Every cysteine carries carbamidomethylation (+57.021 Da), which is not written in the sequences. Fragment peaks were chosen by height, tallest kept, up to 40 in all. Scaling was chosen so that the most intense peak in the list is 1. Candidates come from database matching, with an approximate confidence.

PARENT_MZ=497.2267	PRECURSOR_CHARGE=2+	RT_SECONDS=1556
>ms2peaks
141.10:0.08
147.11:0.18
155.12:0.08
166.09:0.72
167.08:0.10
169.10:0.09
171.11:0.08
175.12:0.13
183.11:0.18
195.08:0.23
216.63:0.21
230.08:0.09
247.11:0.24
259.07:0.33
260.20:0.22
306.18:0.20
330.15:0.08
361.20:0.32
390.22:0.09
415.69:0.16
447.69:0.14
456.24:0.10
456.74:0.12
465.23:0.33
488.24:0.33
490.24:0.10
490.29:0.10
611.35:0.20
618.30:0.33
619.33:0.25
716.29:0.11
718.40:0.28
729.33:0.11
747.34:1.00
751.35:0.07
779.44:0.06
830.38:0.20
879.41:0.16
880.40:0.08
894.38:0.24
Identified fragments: 747.34 (y5), 465.23 (precursor-CH4SO^2), 618.30 (y4), 361.20 (y2), 894.38 (y6), 247.11 (b2), 830.38 (y6-CH4SO), 183.11 (b2-CH4SO), 415.69 (y6-CH4SO^2), 447.69 (y6^2), 175.12 (y1), 729.33 (y5-H2O), 490.24 (y3)
Rank 1: VM(ox)EQEWR (confidence 0.99)
Modified residues: oxidation on M2 | Chemical formula: C42H64N12O14S | Precursor mass error: +0.3 ppm | Matched intensity: 43% | Backbone bonds with an ion: 6 of 6 | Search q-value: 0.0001

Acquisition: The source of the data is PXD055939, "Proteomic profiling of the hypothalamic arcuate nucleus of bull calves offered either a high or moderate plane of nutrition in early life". The origin of the sample is Bos taurus. The study asks how a high versus moderate plane of nutrition from 2 to 12 weeks of age affects the proteome of the hypothalamic arcuate nucleus in dairy bull calves, in the context of earlier reproductive development. Arcuate nucleus tissue was collected at 12 weeks of age from calves in both diet groups and analysed by label-free proteomics, alongside miRNA and mRNA sequencing. Experimental condition: material: hypothalamic arcuate nucleus. Proteins were proteolysed with trypsin. Data were collected with HCD fragmentation on Q Exactive HF.